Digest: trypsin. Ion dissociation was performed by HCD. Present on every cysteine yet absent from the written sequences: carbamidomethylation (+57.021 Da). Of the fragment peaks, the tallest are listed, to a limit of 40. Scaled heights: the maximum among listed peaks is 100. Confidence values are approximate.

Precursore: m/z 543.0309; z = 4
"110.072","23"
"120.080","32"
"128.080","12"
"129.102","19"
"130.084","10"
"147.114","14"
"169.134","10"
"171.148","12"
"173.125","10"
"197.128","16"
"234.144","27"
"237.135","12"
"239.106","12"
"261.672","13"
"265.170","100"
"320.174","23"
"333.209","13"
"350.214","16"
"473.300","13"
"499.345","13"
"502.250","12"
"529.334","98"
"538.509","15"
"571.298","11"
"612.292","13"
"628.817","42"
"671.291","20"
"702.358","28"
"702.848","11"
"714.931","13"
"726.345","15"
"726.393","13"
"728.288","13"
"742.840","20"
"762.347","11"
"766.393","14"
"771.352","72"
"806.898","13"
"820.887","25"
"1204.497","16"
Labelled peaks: 147.114 -> y1 | 234.144 -> y2 | 333.209 -> y3 | 529.334 -> y5 | 265.170 -> y5^2+ | 571.298 -> y11^2+ | 628.817 -> y12^2+ | 702.358 -> y13^2+ | 502.250 -> y14^3+ | 742.840 -> b13^2+ | 771.352 -> b14^2+ | 820.887 -> b15^2+ | 129.102 -> y1-H2O | 320.174 -> b3-H2O | 762.347 -> b14-H2O^2+ | 173.125 -> a2 | 169.134 -> internal VP-CO | 197.128 -> internal VP | 237.135 -> internal HV | 110.072 -> immonium H | 120.080 -> immonium F
Ranked matches:
* SLHVLDTFDGHFDGVPVVSK (0.99)
Modifications: none | Chemical formula: C99H149N25O30 | Monoisotopic mass: 2168.0902 Da | Precursor mass error: +2.0 ppm | Matched intensity: 71% | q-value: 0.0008 | Observed mass: 2168.094 Da